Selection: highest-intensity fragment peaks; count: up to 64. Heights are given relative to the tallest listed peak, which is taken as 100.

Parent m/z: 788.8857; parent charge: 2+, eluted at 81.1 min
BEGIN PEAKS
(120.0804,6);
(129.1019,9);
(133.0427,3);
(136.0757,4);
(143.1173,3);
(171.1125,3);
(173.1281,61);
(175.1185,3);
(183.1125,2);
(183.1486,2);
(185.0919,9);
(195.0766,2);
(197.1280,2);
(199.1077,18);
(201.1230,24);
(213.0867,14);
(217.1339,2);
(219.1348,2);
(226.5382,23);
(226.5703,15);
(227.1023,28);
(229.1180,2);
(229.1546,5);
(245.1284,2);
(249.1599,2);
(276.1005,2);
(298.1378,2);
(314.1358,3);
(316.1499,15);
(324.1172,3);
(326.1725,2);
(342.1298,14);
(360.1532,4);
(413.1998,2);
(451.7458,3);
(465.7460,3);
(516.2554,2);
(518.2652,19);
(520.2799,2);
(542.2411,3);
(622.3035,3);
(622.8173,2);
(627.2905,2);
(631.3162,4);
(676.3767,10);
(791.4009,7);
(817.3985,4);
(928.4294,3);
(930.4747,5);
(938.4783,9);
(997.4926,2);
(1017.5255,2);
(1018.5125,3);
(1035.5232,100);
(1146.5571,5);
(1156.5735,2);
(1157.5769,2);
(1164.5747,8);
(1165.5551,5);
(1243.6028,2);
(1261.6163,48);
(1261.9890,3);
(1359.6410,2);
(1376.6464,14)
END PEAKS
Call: TVDPEPFDRPFGLS
Conf.: firm, 99%
Modifications: none | Calculated monoisotopic mass: 1575.7569 Da | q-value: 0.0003 | Protein match: 4Fe-4S dicluster domain-containing protein (CBS1_01710, A0ABX5QQC3) | Measured neutral mass: 1575.757 Da | Stretches of unproven order: T1-V2, P10-G12, L13-S14
Ions assigned: {"immonium F": 120.0804, "int(GL-CO)": 143.1173, "int(GL)": 171.1125, "a2": 173.1281, "b2-H2O": 183.1125, "int(DP-CO)": 185.0919, "int(PE-CO)": 199.1077, "b2": 201.1230, "int(DP)": 213.0867, "int(PF-CO)": 217.1339, "y2": 219.1348, "int(PE)": 227.1023, "int(PF)": 245.1284, "b3-H2O": 298.1378, "b3": 316.1499, "int(DPE-H2O)": 324.1172, "int(DPE)": 342.1298, "int(PFD)": 360.1532, "b4": 413.1998, "int(PFDR)": 516.2554, "y9++": 518.2652, "y5": 520.2799, "b5": 542.2411, "y11-H2O++": 622.3035, "y11++": 631.3162, "y6": 676.3767, "y7": 791.4009, "y8": 938.4783, "y9-H2O": 1017.5255, "y9-NH3": 1018.5125, "y9": 1035.5232, "y10-H2O": 1146.5571, "y10": 1164.5747, "y11-H2O": 1243.6028, "y11": 1261.6163, "y12-NH3": 1359.6410, "y12": 1376.6464}

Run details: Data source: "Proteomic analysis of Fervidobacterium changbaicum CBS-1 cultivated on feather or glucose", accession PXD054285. Derived from Fervidobacterium changbaicum. The digestion used trypsin. The mass spectrometer used for acquisition was Orbitrap Exploris 480.